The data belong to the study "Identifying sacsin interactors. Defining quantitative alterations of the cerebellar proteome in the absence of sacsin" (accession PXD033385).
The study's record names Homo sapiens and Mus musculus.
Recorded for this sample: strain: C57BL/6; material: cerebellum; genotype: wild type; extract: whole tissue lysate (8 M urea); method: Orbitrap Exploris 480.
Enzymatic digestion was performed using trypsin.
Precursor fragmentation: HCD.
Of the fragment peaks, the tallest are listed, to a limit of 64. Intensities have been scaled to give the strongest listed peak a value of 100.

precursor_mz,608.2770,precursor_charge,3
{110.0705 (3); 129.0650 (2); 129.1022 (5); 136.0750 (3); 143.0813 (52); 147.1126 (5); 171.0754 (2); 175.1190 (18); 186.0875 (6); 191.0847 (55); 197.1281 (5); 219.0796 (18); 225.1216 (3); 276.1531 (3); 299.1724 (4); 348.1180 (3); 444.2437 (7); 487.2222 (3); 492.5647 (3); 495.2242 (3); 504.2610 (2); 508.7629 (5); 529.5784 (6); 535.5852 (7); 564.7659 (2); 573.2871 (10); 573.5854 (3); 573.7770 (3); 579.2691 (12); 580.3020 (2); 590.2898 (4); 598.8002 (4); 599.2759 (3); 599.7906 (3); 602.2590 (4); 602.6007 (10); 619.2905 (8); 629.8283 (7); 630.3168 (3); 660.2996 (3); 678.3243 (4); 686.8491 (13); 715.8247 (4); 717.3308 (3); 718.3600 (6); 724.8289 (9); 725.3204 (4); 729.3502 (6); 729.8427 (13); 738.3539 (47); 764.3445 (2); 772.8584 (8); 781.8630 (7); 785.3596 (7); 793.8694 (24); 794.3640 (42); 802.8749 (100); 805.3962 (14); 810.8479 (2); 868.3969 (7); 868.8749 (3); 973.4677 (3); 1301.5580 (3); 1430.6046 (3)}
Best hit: SMECNLEEARAERER
Assignment confidence: 0.99
Mods: none; Monoisotopic mass: 1821.8098 Da; Error: -0.3 ppm; Intensity explained: 63%; Cleavages seen: 9 of 14; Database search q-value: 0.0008; Protein match: Homer protein homolog 3 (Homer3, Q99JP6); Protein's organism: Mus musculus; Neutral mass: 1821.809 Da
Matched peaks:
- 802.8749: y_13++
- 191.0847: a_2
- 738.3539: y_12++
- 794.3640: y_13-NH3++
- 793.8694: y_13-H2O++
- 175.1190: y_1
- 219.0796: b_2
- 686.8491: y_11++
- 729.8427: y_12-NH3++
- 579.2691: y_14+++
- 573.2871: y_9++
- 602.6007: precursor-NH3+++
- 868.3969: y_14++
- 444.2437: y_7++
- 629.8283: y_10++
- 535.5852: y_13+++
- 729.3502: y_12-H2O++
- 508.7629: y_8++
- 348.1180: b_3